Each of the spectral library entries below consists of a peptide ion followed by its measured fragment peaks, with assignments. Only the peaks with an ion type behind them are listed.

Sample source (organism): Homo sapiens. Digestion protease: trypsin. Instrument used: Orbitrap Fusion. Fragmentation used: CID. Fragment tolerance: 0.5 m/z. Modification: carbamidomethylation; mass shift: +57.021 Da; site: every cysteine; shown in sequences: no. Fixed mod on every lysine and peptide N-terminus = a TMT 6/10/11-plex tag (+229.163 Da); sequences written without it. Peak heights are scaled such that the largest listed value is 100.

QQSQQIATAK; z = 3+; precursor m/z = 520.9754
376.27 33 y(1)
377.28 5 y(1) iso1
415.45 15 b(5)²⁺
447.29 8 y(2)
471.84 43 b(6)²⁺
486.39 38 b(2)
507.33 49 b(7)²⁺
515.11 100 prec-H2O³⁺
557.95 23 b(8)²⁺
584.42 37 b(9)-H2O²⁺
593.51 19 b(9)²⁺ or y(9)-H2O²⁺
619.32 9 y(4)
P(correct): 0.99

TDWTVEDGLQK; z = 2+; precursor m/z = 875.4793
376.31 17 y(1)
446.23 42 b(2)
617.05 14 y(3)
674.33 100 y(4)
675.41 50 y(4) iso1
733.44 23 b(4)
789.22 25 y(5)
832.22 21 b(5)
961.27 19 b(6)
1076.15 37 b(7)
1304.49 15 y(9)
P(correct): 0.95

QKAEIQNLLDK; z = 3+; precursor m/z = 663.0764
376.28 100 y(1)
377.30 20 y(1) iso1
458.34 29 b(4)²⁺
491.25 15 y(2)
514.80 15 b(5)²⁺
578.89 31 b(6)²⁺
604.34 25 y(3)
605.46 11 y(3) iso1
627.95 18 y(9)-H2O²⁺
636.25 72 b(7)²⁺
692.40 40 b(8)²⁺
717.43 11 y(4)
748.89 10 b(9)²⁺
806.55 51 b(10)²⁺ or y(10)-H2O²⁺
831.26 20 y(5)
832.27 8 y(5) iso1
915.23 42 b(4)
916.31 17 b(4) iso1
P(correct): 0.99

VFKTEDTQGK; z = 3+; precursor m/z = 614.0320
329.26 5 b(1)
376.32 10 y(1)
433.31 10 y(2)
476.42 3 b(2)
504.39 3 y(7)²⁺
532.52 20 b(5)²⁺
561.48 8 y(3)
590.06 100 b(6)²⁺
608.13 9 prec-H2O³⁺
640.54 7 b(7)²⁺
662.35 41 y(4)
663.44 8 y(4) iso1
682.91 7 y(8)²⁺
704.66 10 b(8)²⁺
732.88 5 b(9)²⁺
756.54 25 y(9)²⁺
777.27 8 y(5)
833.42 23 b(3)
P(correct): 0.99

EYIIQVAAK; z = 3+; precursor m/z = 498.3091
309.43 9 y(4)²⁺
376.32 32 y(1)
377.46 4 y(1) iso1
438.88 21 b(5)²⁺
447.31 35 y(2)
448.41 9 y(2) iso1
486.49 12 y(7)²⁺
488.42 100 b(6)²⁺
518.32 30 y(3)
519.31 4 y(3) iso1
523.99 71 b(7)²⁺
559.26 31 b(8)²⁺
617.30 9 y(4) or b(3)-H2O
635.35 6 b(3)
P(correct): 0.99